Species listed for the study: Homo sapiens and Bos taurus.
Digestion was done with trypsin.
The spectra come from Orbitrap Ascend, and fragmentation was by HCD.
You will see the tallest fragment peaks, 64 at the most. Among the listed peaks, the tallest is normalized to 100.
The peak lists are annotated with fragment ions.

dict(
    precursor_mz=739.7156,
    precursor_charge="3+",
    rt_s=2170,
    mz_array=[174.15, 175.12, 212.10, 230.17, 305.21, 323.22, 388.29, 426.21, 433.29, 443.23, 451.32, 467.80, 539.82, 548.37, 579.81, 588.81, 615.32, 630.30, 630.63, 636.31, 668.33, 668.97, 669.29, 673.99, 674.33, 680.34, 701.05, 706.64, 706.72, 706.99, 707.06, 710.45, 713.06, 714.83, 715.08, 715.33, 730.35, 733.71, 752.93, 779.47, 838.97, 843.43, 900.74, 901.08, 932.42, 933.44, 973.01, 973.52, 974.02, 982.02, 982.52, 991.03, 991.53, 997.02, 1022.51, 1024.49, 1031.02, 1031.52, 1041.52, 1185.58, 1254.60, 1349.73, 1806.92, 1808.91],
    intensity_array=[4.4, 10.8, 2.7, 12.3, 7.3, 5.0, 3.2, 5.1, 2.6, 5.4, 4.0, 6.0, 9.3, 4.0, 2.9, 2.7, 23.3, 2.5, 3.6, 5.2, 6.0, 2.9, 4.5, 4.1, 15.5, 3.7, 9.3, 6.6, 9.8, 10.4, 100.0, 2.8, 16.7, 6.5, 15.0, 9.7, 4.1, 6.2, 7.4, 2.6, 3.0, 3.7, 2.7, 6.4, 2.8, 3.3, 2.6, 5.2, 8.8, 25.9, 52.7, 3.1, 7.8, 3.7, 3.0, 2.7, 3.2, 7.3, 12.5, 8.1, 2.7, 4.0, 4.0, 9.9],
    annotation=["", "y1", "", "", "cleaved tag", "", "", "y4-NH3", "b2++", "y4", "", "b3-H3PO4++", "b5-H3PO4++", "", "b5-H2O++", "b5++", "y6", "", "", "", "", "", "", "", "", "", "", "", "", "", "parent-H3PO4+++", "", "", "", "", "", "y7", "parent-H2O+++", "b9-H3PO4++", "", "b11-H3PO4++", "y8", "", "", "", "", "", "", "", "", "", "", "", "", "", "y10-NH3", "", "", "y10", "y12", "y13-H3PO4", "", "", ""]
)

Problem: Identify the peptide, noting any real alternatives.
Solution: (+304.21)-K(+304.21)QS(+79.97)GSPTLDTAPNGR, 0.98

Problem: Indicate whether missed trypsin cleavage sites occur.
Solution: Number missed: 1, directly after K1.

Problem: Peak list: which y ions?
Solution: y1, y4, y6, y7, y8, y10 and y12.